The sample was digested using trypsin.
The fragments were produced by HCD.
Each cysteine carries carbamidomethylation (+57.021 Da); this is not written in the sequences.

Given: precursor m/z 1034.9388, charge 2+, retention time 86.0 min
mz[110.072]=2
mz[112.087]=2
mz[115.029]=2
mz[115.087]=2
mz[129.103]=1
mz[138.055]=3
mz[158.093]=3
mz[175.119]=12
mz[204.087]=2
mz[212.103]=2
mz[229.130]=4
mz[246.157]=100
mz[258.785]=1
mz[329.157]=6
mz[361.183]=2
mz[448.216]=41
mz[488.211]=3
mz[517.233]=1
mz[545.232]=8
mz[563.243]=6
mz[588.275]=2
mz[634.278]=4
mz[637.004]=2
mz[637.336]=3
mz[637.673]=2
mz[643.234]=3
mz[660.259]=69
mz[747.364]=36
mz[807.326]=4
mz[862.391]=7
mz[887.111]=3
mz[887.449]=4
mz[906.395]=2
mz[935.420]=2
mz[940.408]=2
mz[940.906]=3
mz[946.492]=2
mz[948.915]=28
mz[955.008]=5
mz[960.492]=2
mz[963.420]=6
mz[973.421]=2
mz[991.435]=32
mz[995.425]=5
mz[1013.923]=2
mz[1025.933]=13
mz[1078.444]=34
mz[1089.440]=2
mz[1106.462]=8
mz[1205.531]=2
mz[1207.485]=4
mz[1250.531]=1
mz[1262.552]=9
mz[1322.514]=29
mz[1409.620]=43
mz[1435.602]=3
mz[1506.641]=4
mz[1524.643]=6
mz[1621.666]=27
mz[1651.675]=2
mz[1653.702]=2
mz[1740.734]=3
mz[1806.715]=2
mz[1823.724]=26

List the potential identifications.
GDRSEDFGVN[+0.9840]EDLADSDAR (firm, 99%)

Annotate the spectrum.
- 175.119: y1
- 246.157: y2
- 361.183: y3
- 448.216: y4
- 563.243: y5
- 634.278: y6
- 747.364: y7
- 862.391: y8
- 991.435: y9
- 1106.462: y10
- 1205.531: y11
- 1262.552: y12
- 1409.620: y13
- 1524.643: y14
- 1653.702: y15
- 1740.734: y16
- 948.915: y17++
- 329.157: b3
- 545.232: b5
- 660.259: b6
- 807.326: b7
- 963.420: b9
- 1078.444: b10
- 1207.485: b11
- 1322.514: b12
- 1435.602: b13
- 1506.641: b14
- 1621.666: b15
- 1823.724: b17
- 158.093: y1-NH3
- 229.130: y2-NH3
- 973.421: y9-H2O
- 1089.440: y10-NH3
- 940.408: y17-NH3++
- 643.234: b6-NH3
- 517.233: a5
- 935.420: a9
- 1025.933: precursor-H2O++
- 488.211: internal DRSE
- 112.087: R-NH3 immonium
- 940.906: y17-NH3++ 13C